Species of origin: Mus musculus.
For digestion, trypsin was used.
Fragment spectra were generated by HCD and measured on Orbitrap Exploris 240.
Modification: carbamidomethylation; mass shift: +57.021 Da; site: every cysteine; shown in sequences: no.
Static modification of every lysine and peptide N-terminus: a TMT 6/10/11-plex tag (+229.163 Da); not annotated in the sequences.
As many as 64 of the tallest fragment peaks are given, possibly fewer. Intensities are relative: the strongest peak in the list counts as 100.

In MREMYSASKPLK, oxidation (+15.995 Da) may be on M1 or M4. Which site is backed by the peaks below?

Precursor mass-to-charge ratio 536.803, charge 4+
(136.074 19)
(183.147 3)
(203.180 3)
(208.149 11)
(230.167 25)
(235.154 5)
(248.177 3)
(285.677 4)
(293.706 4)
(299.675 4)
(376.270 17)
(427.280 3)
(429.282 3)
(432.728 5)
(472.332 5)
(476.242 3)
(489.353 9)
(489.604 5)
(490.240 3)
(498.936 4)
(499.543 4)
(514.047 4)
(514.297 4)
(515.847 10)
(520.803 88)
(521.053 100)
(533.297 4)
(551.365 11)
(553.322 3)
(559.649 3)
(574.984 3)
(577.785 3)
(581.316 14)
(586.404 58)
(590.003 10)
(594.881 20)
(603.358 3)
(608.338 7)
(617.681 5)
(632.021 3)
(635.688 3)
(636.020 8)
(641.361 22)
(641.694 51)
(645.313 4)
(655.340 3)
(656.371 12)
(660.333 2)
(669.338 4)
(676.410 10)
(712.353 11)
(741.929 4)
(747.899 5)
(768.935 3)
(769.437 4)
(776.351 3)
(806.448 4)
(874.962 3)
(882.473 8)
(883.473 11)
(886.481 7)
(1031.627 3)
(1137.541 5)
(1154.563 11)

Site = M1; peptide = M[Oxidation]REMYSASKPLK. For y_11^3+ at 590.003, y_9^2+ at 741.929 and y_10^2+ at 806.448, M1 gives a match and placement on M4 gives none.

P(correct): 0.99
Peak annotations: immonium Y = 136.074, intact tag = 230.167, y_3^2+ = 293.706, y_1 = 376.270, y_4^2+ = 472.332, y_2 = 489.353, y_5^2+ = 515.847, parent-CH4SO^4+ = 520.803, parent-CH4SO^4+ M+1 = 521.053, b_2 = 533.297, y_6^2+ = 551.365, y_3 = 586.404, y_11^3+ = 590.003, y_7^2+ = 594.881, internal SASK = 603.358, b_3-NH3 = 645.313, y_8^2+ = 676.410, y_9^2+ = 741.929, b_4-NH3 = 776.351, y_10^2+ = 806.448, b_8-CH4SO = 1137.541